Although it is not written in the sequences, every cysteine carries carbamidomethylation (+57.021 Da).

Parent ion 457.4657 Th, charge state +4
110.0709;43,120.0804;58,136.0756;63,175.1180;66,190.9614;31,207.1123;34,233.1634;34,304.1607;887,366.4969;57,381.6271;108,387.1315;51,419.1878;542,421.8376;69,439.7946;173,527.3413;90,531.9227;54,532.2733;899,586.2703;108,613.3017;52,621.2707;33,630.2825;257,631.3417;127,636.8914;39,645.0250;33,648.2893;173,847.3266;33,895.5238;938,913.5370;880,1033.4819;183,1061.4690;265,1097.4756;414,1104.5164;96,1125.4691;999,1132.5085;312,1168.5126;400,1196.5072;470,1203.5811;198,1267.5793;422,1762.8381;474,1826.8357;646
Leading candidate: AYNM(+15.99)LDIIHAVIDER plus a calcium ion in place of two protons (+37.947 Da), site not determined, probability 40%
Interpreted peaks: Imm-H at 110.0709, Imm-Y at 136.0756, y1 at 175.1180, a2 at 207.1123, y2 at 304.1607, y3 at 419.1878, y4 at 532.2733, y5 at 631.3417, b11 2+ at 648.2893, b9-CH4SO at 1061.4690, a9 at 1097.4756, b9 at 1125.4691, b10-CH4SO at 1132.5085, a10 at 1168.5126, b10 at 1196.5072, parent at 1826.8357

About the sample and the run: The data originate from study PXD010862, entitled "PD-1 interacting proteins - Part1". The sample was prepared from Mus musculus. The study identifies proteins interacting with the coinhibitory receptor PD-1 in primary mouse CD4+ effector T cells by affinity purification of endogenously Twin-Strep-tagged PD-1 followed by mass spectrometry. Cells from PD-1-OST knock-in mice and from wild-type control mice were left unstimulated or treated with pervanadate for 2, 5 or 15 min, in three independent biological replicates. Conditions of this sample: material: CD4+ effector T cells; extract: Strep-Tactin affinity purification of PD-1 complexes. The digestion used trypsin. Spectra from Orbitrap Fusion Lumos. Charge deconvolution was applied to those fragments whose charge was readable.